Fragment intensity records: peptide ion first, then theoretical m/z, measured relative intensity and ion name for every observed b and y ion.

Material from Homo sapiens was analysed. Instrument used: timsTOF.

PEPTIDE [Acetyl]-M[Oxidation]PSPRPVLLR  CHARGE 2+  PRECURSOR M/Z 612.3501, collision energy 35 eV
288.203	999	y2
401.287	999	y3
500.355	589	y4
627.292	397	b5
724.345	922	b6
823.413	115	b7
936.497	628	b8

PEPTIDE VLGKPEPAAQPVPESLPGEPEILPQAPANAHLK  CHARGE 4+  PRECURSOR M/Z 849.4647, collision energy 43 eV
361.216	514	b7²⁺
396.734	695	b8²⁺
397.256	565	y3
398.276	753	b4
496.282	536	b10²⁺
523.791	861	y10²⁺
624.372	384	b6
707.390	507	b14²⁺
721.424	760	b7
749.922	630	y14²⁺
750.426	854	y7
792.461	702	b8
807.448	405	b16²⁺
814.444	297	y15²⁺
821.463	369	y8
863.499	652	b9
891.481	203	y17²⁺
949.521	405	y9
991.539	369	y19²⁺
991.557	999	b10
1046.574	572	y10
1104.587	470	y21²⁺
1118.597	550	b22²⁺
1159.658	456	y11
1187.678	586	b12

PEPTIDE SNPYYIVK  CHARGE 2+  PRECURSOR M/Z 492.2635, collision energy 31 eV
299.135	999	b3
359.265	738	y3
522.329	405	y4
685.392	549	y5
782.445	459	y6
896.488	720	y7